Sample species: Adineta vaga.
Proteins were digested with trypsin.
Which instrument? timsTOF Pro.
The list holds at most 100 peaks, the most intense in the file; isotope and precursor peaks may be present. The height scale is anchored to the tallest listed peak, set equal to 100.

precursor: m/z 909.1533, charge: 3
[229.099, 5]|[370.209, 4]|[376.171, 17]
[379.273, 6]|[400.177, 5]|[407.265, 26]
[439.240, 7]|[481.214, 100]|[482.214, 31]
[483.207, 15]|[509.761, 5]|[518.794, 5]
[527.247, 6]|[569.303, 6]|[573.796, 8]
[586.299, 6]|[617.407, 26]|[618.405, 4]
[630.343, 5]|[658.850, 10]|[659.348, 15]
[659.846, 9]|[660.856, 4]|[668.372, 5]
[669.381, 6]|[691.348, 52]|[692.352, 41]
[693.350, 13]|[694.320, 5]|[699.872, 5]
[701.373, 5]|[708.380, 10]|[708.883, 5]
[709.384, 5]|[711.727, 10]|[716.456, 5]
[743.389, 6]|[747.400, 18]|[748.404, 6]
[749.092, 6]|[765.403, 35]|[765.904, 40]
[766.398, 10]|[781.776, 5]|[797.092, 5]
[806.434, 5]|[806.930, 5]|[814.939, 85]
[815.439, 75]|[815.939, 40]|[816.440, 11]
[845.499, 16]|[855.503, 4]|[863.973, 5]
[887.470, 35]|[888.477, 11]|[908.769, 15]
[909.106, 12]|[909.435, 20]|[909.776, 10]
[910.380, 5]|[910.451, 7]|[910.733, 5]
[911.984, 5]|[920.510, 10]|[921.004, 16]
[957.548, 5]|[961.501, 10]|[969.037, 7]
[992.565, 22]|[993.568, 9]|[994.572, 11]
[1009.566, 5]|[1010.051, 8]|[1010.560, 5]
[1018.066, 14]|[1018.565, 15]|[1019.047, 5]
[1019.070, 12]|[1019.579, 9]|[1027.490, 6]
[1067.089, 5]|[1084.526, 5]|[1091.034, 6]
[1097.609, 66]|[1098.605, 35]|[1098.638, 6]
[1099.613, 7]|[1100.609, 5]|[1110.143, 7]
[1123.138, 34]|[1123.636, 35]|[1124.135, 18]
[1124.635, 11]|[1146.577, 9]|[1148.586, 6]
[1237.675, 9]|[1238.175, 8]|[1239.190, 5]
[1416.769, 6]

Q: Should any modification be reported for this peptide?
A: Nope.

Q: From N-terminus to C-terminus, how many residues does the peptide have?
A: A total of 25 residues.

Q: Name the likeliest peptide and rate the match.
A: KFTQEIDVGQIGVNVPIPVPLPMFS
Match confidence: very high

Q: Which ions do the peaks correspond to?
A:
ion	m/z
internal PM	229.10
internal GVNV	370.21
internal PMF	376.17
internal VPIP	407.27
internal PLPM	439.24
y4	481.21
y4 iso1	482.21
b9^2	509.76
b10^2	573.80
internal PIPVPL	617.41
internal PIPVPL iso1	618.41
b11^2	630.34
b12^2	658.85
b12^2 iso1	659.35
b12^2 iso2	659.85
y6	691.35
y6 iso1	692.35
y6 iso2	693.35
b13-17^2	699.87
b13^2	708.38
b13^2 iso1	708.88
b13^2 iso2	709.38
b6	747.40
b6 iso1	748.40
b14^2	765.40
b14^2 iso1	765.90
b15-17^2	806.43
b15-17^2 iso1	806.93
b15^2	814.94
b15^2 iso1	815.44
b15^2 iso2	815.94
b15^2 iso3	816.44
y8	887.47
y8 iso1	888.48
b8	961.50
b19-17^2	1009.57
b19^2	1018.07
b19^2 iso1	1018.57
b19^2 iso2	1019.07
b19^2 iso3	1019.58
y10	1097.61
y10 iso1	1098.61
y10 iso2	1099.61
y10 iso3	1100.61
b21^2	1123.14
b21^2 iso1	1123.64
b21^2 iso2	1124.14
b21^2 iso3	1124.64
b10	1146.58

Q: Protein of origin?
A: methylmalonate-semialdehyde dehydrogenase (CoA acylating) (EDS130_LOCUS1199, A0A813N878, Adineta ricciae), residues 457 to 481 (not unique: other genes encoding it, 4).